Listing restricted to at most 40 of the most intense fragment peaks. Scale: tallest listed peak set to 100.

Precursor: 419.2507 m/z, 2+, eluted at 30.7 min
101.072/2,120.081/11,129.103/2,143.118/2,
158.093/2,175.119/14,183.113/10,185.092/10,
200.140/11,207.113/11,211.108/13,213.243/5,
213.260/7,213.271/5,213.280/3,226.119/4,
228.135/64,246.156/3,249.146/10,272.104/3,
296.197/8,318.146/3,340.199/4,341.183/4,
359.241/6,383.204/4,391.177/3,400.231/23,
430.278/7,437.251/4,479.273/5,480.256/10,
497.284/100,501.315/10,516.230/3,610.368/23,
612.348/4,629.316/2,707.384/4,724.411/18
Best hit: INIPPQR
ID confidence: 85%
Calculated monoisotopic mass: 836.4868 Da | Bonds covered: 5 of 6 | Neutral mass: 836.487 Da
Identified fragments: 101.07 is Q immonium, 158.09 is y1-NH3, 175.12 is y1, 200.14 is a2, 211.11 is b2-NH3, 226.12 is int. PQ, 228.14 is b2, 249.15 is y4++, 383.20 is y3-NH3, 400.23 is y3, 479.27 is y4-H2O, 480.26 is y4-NH3, 497.28 is y4, 610.37 is y5, 707.38 is y6-NH3, 724.41 is y6
Probable co-eluting peptide: KEEELQAALAR (3+, m/z 419.90): 246.16 is y2, 359.24 is y3, 430.28 is y4, 501.32 is y5, 516.23 is b4, 629.32 is b5

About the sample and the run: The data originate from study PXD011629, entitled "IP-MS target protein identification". The sample: material: SDS-PAGE gel band of immunoprecipitate; treatment: immunoprecipitation with monoclonal antibody; extract: antibody pull-down, in-gel digest. Protease used: trypsin. Dissociation method: HCD.